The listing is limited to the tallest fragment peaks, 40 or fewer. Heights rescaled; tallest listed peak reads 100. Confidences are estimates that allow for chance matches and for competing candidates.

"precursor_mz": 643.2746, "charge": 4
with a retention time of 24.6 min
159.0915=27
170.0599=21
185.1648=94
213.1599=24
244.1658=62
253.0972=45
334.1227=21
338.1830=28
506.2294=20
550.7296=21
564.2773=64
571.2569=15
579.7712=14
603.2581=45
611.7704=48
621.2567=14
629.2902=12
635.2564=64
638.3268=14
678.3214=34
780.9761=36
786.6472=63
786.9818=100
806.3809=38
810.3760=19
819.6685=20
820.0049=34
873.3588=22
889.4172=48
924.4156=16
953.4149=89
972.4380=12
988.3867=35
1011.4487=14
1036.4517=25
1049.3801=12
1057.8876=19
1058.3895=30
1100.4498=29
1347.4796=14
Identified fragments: [(185.1648, "a2"), (213.1599, "b2"), (244.1658, "y2"), (506.2294, "y9^2+"), (621.2567, "y11^2+"), (638.3268, "y5"), (786.6472, "y20^3+"), (786.9818, "y20^3+ isotope"), (810.3760, "y7"), (819.6685, "y21^3+"), (820.0049, "y21^3+ isotope"), (924.4156, "y8"), (1011.4487, "y9")]
Best match: IVLERDDEDDEDDSNGDHQEPK (90%)
PTMs: none
Error: +0.2 ppm
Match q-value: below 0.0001
Source protein: DUF21 domain-containing protein (KIW84_020221, A0A9D4Y6S5)
Observed mass: 2569.069 Da
Probably mixed in: WM[Oxidation]M[Oxidation]QNPEYR (2+, m/z 643.77): b2 334.1227, y2 338.1830, y4 564.2773, y5 678.3214, y6 806.3809, y7 953.4149, y8 1100.4498

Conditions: The sample analysed here came from Lathyrus oleraceus. Experimental condition: material: chloroplast membrane fraction; extract: sucrose gradient membrane fraction, in-gel tryptic digest. The proteins underwent trypsin digestion. What were the spectra measured on? Orbitrap Eclipse.